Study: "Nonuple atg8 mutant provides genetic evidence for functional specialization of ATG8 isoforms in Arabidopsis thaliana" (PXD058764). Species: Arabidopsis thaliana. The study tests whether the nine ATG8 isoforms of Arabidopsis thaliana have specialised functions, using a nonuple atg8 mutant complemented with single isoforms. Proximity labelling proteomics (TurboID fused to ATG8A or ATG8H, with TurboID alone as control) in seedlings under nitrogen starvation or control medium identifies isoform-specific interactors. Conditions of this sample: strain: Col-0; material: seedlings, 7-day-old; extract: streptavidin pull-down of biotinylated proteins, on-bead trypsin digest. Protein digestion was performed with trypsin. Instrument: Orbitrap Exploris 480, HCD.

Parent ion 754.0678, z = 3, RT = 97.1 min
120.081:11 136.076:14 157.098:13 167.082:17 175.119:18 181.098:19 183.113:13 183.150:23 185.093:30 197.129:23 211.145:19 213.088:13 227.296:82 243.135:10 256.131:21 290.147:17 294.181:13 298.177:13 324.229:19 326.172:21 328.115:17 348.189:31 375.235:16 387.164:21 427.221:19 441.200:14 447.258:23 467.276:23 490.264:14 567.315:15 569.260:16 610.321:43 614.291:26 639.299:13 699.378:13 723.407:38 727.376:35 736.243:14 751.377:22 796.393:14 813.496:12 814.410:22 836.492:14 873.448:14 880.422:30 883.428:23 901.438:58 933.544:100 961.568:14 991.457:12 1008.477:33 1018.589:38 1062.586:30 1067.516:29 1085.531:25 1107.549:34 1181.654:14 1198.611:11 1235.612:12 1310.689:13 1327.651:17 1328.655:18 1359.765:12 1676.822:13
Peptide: DRN(+0.98)GGILSSPSIEPIIYVGSGK
How sure: fairly high, 95%
Mods: deamidation on N3; Chemical formula: C99H162N26O34; Bond coverage: 13 of 21; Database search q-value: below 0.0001; Measured neutral mass: 2259.182 Da
Annotation:
136.076  Y immonium
157.098  int. VG
167.082  int. SP-H2O
183.150  int. PI-CO
185.093  int. SP
211.145  int. PI
243.135  int. IE
298.177  int. PSI
324.229  int. PII
348.189  y4
387.164  b3
427.221  int. PSIE
447.258  y5
467.276  y9^2
610.321  y6
614.291  b6
699.378  a7
723.407  y7
727.376  b7
796.393  b8-H2O
814.410  b8
836.492  y8
873.448  a9
883.428  b9-H2O
901.438  b9
933.544  y9
1062.586  y10
1067.516  b11-H2O
1085.531  b11
1198.611  b12
1327.651  b13
1328.655  b13+i
1359.765  y13